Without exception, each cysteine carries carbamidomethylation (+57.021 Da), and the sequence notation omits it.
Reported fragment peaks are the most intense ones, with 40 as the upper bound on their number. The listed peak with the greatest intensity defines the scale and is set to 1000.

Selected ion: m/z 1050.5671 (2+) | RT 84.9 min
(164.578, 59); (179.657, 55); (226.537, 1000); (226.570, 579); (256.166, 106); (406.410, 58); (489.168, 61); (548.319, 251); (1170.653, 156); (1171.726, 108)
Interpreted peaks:
  548.319 y4
  1170.653 y10
  256.166 b3 +GVV
Peptide candidates:
1. GVVLSMGGQTPNNIALPLYR (confidence 60%)
Measured neutral mass: 2099.120 Da

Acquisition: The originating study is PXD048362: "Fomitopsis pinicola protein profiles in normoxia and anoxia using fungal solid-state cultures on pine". Sample species: Fomitopsis pinicola. Digestion was done with trypsin. Acquisition instrument: Orbitrap Exploris 480.